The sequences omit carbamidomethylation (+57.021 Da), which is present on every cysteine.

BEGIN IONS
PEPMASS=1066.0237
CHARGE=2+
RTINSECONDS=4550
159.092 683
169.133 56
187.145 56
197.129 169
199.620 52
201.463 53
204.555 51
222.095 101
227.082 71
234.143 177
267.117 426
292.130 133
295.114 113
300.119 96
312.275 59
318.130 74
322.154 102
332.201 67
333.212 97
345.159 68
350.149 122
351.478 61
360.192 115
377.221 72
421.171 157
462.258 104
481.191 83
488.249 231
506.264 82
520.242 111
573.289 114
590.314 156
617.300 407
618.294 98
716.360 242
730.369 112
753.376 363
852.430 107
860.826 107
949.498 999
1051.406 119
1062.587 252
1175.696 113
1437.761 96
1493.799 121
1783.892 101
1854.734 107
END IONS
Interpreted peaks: 234.143 [y2], 333.212 [y3], 462.258 [y4], 590.314 [y5], 753.376 [y6], 852.430 [y7], 949.498 [y8], 1062.587 [y9], 295.114 [b2], 481.191 [b3], 573.289 [y5-NH3], 267.117 [a2], 169.133 [internal PV-CO], 197.129 [internal PV], 292.130 [internal YQ], 300.119 [internal TSE-H2O], 318.130 [internal TSE], 322.154 [internal YW-CO], 350.149 [internal YW], 360.192 [internal PVY], 421.171 [internal YQE], 488.249 [internal PVYQ], 520.242 [internal VYQE], 716.360 [internal PVYQEV], 159.092 [immonium W]
Peptide call: MYWGTSETLLPVYQEVSK (0.99)
Molecular formula: C98H147N21O30S
Calculated mass: 2130.0343 Da
Mass error: -0.7 ppm
Matched intensity: 71%
Backbone bonds with an ion: 10 of 17
Organism: Madurella mycetomatis
Observed mass: 2130.033 Da

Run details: Derived from Madurella mycetomatis. Protein digestion was performed with trypsin. MS2 spectra: HCD, acquired on Q Exactive.